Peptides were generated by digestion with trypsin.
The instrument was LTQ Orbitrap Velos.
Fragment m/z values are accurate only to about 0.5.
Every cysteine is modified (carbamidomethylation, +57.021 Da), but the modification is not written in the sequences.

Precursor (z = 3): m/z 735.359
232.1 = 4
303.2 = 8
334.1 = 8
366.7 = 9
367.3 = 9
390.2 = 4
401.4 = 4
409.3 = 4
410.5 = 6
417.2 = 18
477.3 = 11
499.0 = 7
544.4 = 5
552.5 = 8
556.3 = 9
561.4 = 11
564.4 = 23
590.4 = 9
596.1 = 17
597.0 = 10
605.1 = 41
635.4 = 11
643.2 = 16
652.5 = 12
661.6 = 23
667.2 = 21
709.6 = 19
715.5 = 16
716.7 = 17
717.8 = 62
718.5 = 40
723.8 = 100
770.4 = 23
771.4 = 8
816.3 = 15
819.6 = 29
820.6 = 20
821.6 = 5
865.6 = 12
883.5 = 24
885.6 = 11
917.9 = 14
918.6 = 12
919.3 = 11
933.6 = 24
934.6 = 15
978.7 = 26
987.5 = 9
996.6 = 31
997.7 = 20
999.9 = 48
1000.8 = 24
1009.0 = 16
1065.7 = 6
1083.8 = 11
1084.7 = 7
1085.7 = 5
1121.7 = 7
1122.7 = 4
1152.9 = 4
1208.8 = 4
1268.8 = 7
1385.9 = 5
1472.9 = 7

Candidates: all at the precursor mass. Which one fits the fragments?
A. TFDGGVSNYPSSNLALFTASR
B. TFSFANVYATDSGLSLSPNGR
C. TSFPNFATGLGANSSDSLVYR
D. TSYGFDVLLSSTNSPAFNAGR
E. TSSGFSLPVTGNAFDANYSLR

Choose D, TSYGFDVLLSSTNSPAFNAGR. b and y ions matched in the spectrum: 2 for A, 5 for B, 3 for C, 24 for D and 4 for E.

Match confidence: confident
Explained peaks: 232.1 [y2]; 303.2 [y3]; 334.1 [b3-18]; 409.3 [b4]; 410.5 [y8^2+]; 417.2 [y4]; 499.0 [b9^2+]; 552.5 [y11-18^2+]; 556.3 [b5]; 561.4 [y11^2+]; 564.4 [y5]; 596.1 [y12-18^2+]; 605.1 [y12^2+]; 635.4 [y6]; 652.5 [y13-18^2+]; 661.6 [y13^2+]; 715.5 [y7-17]; 717.8 [y14^2+]; 770.4 [b7]; 771.4 [b7 iso1]; 819.6 [y8]; 865.6 [b8-18]; 883.5 [b8]; 885.6 [b17-18^2+]; 933.6 [y9]; 934.6 [y9 iso1]; 987.5 [b19^2+]; 996.6 [b9]; 997.7 [b9 iso1]; 1009.0 [y19^2+]; 1065.7 [b10-18]; 1083.8 [b10]; 1084.7 [b10 iso1]; 1121.7 [y11]; 1122.7 [y11 iso1]; 1208.8 [y12]; 1385.9 [b13]; 1472.9 [b14]